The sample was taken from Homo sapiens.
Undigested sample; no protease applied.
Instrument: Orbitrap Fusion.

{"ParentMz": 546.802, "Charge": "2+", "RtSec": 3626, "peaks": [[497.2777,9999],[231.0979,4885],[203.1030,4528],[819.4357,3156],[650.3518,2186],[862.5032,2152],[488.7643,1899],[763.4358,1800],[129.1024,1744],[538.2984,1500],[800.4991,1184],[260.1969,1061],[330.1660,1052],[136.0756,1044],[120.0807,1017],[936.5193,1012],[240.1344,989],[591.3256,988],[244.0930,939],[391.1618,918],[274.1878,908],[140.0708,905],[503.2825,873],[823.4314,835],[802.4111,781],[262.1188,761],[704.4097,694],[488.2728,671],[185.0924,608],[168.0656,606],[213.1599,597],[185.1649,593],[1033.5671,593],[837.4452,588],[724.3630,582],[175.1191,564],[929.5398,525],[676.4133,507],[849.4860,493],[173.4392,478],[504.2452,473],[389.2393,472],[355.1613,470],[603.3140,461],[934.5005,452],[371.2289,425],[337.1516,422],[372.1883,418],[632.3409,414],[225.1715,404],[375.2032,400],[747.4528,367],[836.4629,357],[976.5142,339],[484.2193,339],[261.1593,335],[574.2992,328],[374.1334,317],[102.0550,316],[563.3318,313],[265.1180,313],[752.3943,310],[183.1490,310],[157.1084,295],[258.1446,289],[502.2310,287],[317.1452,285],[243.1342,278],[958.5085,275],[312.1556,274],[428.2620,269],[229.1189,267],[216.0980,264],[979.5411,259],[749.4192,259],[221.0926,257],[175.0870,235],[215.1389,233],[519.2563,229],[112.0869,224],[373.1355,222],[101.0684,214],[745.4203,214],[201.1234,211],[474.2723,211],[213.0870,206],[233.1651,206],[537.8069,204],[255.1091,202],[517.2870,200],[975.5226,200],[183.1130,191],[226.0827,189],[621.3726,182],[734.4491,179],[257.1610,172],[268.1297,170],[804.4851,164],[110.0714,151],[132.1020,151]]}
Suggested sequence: TEVLFNEKI
Probability: 0.99
Intensity explained: 33% | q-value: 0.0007
Peak labels: 132.1020 (y1), 260.1969 (y2), 389.2393 (y3), 503.2825 (y4), 650.3518 (y5), 763.4358 (y6), 862.5032 (y7), 231.0979 (b2), 330.1660 (b3), 371.2289 (y3-H2O), 632.3409 (y5-H2O), 745.4203 (y6-H2O), 213.0870 (b2-H2O), 312.1556 (b3-H2O), 203.1030 (a2), 372.1883 (NEK internal), 375.2032 (LFN internal), 391.1618 (FNE internal), 474.2723 (VLFN internal), 504.2452 (LFNE internal), 519.2563 (FNEK internal), 102.0550 (E immonium), 120.0807 (F immonium)